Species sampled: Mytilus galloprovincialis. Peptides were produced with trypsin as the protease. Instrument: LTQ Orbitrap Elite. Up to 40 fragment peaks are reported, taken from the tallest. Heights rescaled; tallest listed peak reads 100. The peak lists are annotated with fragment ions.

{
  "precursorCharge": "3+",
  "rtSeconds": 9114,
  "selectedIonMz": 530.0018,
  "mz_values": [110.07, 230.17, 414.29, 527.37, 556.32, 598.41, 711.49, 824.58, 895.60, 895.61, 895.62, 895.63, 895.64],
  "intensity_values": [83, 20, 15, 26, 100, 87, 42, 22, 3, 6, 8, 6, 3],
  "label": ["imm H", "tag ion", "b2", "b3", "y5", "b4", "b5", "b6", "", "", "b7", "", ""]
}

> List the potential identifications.
(tmt)-ALLAILAHPGNIR (99%)

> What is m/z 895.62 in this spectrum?
m/z 895.62 is identified as b7, representing the first 7 residues (ALLAILA), charge 1+.

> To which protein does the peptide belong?
UBA domain-containing protein (MGAL_10B028690, A0A8B6HSW7), residues 134 to 146.

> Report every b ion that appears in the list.
b2, b3, b4, b5, b6 and b7.

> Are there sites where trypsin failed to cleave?
There are none.